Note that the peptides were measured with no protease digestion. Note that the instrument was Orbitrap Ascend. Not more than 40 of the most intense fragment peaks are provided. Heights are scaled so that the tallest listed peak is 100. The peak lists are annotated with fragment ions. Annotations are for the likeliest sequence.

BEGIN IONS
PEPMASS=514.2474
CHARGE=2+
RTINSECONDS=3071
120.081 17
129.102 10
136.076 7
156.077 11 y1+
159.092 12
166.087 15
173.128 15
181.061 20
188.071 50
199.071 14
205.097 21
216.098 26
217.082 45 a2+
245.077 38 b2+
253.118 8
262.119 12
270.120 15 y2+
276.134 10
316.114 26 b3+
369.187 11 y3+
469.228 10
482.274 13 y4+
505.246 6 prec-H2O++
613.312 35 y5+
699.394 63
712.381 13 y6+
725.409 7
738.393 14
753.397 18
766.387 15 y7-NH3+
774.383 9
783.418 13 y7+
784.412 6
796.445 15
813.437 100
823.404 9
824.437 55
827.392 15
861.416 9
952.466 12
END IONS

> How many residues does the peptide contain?
Length: 9 residues.

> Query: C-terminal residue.
That is histidine (H).

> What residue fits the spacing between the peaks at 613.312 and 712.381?
A residue mass of 99.068, that of valine (V), matches the observed gap of 99.069.

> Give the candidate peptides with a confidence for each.
DEAVMLVNH [confident]

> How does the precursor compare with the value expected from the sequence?
Expected m/z 514.2475; deviation -0.2 ppm.

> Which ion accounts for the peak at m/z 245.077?
The annotation at m/z 245.077 is b2+, which stands for the first 2 residues (DE), charge 1+.

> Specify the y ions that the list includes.
y1, y2, y3, y4, y5, y6 and y7.

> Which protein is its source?
Acyl-CoA:lysophosphatidylglycerol acyltransferase 1 (LPGAT1, Q92604), residues 93 to 101.